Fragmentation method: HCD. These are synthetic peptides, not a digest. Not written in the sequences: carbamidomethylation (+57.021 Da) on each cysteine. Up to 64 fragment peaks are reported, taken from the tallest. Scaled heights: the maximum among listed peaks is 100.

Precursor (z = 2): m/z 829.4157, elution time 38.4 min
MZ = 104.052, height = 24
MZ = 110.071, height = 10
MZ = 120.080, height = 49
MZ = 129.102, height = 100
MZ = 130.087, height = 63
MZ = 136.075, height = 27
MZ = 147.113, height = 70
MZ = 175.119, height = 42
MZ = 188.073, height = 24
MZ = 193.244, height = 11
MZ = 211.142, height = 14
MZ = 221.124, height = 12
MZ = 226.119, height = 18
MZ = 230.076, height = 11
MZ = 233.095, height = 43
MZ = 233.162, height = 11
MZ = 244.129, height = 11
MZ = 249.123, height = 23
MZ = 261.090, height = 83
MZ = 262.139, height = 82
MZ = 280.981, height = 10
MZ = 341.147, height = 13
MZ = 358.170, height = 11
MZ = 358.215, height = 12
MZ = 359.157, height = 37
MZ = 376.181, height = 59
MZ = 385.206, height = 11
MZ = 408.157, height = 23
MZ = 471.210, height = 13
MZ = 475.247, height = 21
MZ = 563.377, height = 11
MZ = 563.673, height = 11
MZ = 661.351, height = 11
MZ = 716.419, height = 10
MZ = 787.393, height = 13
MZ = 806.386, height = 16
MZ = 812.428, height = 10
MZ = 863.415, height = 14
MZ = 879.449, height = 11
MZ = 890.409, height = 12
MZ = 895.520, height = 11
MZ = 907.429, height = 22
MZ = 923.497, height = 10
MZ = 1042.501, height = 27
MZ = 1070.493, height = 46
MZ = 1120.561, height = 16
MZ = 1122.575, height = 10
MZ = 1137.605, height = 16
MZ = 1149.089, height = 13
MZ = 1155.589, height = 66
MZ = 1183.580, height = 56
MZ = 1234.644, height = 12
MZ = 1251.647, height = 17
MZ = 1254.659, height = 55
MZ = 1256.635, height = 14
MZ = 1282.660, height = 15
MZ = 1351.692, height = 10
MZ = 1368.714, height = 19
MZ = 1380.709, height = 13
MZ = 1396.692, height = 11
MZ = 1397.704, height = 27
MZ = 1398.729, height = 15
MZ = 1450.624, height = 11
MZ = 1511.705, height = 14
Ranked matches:
* MEFLERTYLVNDK, 99%
Modified residues: none
Calculated mass: 1656.8181 Da
Error: -0.8 ppm
Bond coverage: 9 of 12
Residues the ladder does not order: M1-E2, L4-R6
Fragment matches: 129.10 is y1-H2O; 261.09 is b2; 262.14 is y2; 147.11 is y1; 1155.59 is a9; 130.09 is y1-NH3; 376.18 is y3; 1183.58 is b9; 1254.66 is a10; 120.08 is imm. F; 1070.49 is b8; 233.10 is a2; 359.16 is y3-NH3; 1042.50 is a8; 136.08 is imm. Y; 104.05 is imm. M; 408.16 is b3; 907.43 is b7; 475.25 is y4; 1120.56 is y9-NH3; 806.39 is b6; 1282.66 is b10; 1511.71 is b12; 1380.71 is y11-NH3; 890.41 is b7-NH3; 1396.69 is b11; 230.08 is int. ND; 244.13 is y2-H2O; 358.17 is y3-H2O